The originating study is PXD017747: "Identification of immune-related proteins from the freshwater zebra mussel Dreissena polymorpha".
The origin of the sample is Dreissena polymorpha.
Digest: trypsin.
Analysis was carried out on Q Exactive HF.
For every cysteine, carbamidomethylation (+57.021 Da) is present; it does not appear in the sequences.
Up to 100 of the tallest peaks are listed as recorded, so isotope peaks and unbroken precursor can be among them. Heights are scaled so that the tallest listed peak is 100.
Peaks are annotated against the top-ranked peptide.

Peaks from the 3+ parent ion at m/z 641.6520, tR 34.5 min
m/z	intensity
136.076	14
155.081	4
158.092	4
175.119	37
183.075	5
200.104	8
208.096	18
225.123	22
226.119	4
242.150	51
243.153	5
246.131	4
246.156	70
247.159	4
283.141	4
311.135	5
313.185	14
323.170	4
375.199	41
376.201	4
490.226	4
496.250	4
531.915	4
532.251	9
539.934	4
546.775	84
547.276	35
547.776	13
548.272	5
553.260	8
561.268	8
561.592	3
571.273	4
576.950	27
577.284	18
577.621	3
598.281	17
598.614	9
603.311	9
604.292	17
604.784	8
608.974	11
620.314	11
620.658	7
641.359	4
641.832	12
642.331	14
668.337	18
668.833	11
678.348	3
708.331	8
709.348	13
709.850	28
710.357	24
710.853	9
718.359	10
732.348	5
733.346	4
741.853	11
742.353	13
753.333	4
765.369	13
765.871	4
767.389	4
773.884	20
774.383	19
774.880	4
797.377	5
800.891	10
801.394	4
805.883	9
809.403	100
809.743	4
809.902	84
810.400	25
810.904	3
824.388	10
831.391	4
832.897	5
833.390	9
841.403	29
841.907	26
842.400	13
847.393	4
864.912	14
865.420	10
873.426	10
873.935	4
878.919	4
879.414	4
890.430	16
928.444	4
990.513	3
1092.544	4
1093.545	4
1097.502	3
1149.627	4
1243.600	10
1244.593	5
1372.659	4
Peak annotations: 175.12 y1; 246.16 y2; 375.20 y3; 490.23 y4; 603.31 y5; 732.35 y6; 1092.54 y9; 546.78 y9++; 604.29 y10++; 668.34 y11++; 741.85 y12++; 805.88 y13++; 841.40 y14++; 561.27 y14+++; 242.15 b2; 313.19 b3; 158.09 y1-NH3; 928.44 y8-NH3; 709.85 y12-CH4SO++; 773.88 y13-CH4SO++; 797.38 y13-NH3++; 809.40 y14-CH4SO++; 832.90 y14-NH3++; 225.12 b2-NH3; 620.31 p-CH4SO+++; 200.10 internal QA; 243.15 b2 iso1; 247.16 y2 iso1; 376.20 y3 iso1; 547.28 y9++ iso1; 547.78 y9++ iso2; 668.83 y11++ iso1; 710.36 y12-CH4SO++ iso1; 710.85 y12-CH4SO++ iso2; 733.35 y6 iso1; 742.35 y12++ iso1; 774.38 y13-CH4SO++ iso1; 774.88 y13-CH4SO++ iso2; 809.90 y14-CH4SO++ iso1; 810.40 y14-CH4SO++ iso2; 810.90 y14-CH4SO++ iso3; 841.91 y14++ iso1; 1093.55 y9 iso1
Call: LQAQM(+15.99)KDFGRELDEAR
Assignment confidence: 99%
Modified residues: oxidation on M5
Formula: C80H131N25O28S
Theoretical neutral mass: 1921.9316 Da
Backbone bonds with an ion: 12 of 15
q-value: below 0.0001
Protein match: Myosin motor domain-containing protein (DPMN_026642, A0A9D4RDQ0)
Residues: 1543-1558
Precursor neutral mass: 1921.934 Da